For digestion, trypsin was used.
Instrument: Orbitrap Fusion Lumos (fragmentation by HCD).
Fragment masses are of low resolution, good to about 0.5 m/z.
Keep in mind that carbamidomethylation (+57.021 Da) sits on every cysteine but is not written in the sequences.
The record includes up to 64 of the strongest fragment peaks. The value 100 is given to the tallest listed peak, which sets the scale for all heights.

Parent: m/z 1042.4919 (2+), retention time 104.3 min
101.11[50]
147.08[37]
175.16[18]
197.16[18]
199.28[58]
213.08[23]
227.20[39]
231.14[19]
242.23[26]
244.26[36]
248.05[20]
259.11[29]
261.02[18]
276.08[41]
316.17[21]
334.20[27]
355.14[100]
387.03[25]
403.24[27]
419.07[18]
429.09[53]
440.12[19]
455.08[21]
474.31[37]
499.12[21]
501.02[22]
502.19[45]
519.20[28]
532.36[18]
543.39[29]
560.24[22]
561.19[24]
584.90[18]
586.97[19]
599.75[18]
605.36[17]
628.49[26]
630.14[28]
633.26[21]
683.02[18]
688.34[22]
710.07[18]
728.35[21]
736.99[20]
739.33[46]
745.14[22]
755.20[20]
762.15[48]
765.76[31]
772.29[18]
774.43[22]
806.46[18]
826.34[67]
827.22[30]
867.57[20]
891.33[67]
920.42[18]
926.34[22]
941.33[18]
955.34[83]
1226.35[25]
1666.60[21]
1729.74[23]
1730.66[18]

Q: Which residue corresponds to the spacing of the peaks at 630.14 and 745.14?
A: They sit 115.00 apart, and that matches aspartate (D) (residue mass 115.03).

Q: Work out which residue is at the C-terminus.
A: R (arginine).

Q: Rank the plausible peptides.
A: LLQFQDLTGIESM(+15.99)EQCR
Probability correct: 0.99
Other contenders: none

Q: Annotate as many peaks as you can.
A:
175.16 y1
199.28 a2
227.20 b2
355.14 b3
474.31 a4
502.19 b4
630.14 b5
728.35 b6-NH3
739.33 y5
745.14 b6
826.34 y6
827.22 y6 13C
920.42 y15-H2O^2
955.34 y7
1226.35 y10
1729.74 y14
1730.66 y14 13C

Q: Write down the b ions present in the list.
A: b2, b3, b4, b5 and b6.

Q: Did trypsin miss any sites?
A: Count: 0.